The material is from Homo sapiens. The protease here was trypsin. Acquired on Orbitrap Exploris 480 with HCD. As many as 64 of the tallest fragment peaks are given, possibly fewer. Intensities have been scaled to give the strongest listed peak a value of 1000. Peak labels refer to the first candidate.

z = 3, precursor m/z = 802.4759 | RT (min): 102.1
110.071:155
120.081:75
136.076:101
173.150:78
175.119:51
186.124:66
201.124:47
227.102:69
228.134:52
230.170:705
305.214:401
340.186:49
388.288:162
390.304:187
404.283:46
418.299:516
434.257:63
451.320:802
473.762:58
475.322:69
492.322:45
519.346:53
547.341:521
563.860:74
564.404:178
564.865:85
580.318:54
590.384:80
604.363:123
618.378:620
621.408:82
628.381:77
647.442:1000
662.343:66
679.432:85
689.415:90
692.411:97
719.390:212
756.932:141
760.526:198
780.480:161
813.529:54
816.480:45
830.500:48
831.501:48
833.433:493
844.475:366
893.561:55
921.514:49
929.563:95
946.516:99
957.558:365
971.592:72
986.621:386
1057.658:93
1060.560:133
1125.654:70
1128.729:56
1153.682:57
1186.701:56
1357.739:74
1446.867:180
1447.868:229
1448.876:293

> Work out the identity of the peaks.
{"451.320": "y1", "564.404": "y2", "679.432": "y3", "780.480": "y4", "893.561": "y5", "563.860": "b4++", "628.381": "b5++", "692.411": "b6++", "756.932": "b7++", "921.514": "b10++", "120.081": "immonium F", "305.214": "tag ion"}

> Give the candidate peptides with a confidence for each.
(+304.21)-K(+304.21)FLEEQEITDLK(+304.21) - 99%